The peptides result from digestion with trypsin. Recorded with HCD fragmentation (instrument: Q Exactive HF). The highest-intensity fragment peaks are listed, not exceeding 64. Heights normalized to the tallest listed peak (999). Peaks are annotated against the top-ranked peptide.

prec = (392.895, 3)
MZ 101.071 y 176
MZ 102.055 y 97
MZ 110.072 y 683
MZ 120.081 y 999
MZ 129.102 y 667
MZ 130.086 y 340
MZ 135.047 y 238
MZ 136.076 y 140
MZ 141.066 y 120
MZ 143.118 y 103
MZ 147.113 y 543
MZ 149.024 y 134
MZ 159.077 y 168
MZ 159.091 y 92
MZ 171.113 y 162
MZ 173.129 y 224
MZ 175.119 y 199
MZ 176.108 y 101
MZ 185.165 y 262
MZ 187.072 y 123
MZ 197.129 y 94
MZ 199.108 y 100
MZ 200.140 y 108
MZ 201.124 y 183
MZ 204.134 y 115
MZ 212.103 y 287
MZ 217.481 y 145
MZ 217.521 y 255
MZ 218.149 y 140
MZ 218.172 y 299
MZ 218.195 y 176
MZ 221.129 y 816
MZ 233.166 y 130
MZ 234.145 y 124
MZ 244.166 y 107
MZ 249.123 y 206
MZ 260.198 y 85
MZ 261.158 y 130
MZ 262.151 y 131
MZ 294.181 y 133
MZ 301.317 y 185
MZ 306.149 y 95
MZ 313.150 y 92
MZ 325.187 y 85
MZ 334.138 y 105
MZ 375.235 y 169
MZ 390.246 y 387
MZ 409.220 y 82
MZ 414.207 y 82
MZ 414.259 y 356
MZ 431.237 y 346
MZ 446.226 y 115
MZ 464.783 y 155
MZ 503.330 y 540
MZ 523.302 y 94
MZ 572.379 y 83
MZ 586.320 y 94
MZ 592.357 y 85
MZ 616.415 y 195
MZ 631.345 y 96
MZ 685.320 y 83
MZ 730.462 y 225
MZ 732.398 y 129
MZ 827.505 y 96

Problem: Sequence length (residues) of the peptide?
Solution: Length: 10 residues.

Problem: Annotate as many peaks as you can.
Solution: 147.113 y1 +K, 390.246 y3 +SR, 503.330 y4 +I, 616.415 y5 +I, 730.462 y6 +N, 827.505 y7 +P, 414.259 y7^2+, 464.783 y8^2+ +T, 249.123 b2 +TF, 129.102 y1-H2O, 130.086 y1-NH3, 221.129 a2, 313.150 internal TPN, 325.187 internal PNI, 120.081 imm F

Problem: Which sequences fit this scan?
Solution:
  TFTPNIISRK, probability 0.99

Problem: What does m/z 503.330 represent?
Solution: Ion y4 is the peak at m/z 503.330: the last 4 residues (ISRK), charge 1+.

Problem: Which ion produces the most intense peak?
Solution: You are looking at imm F at m/z 120.081, which corresponds to the immonium ion of phenylalanine.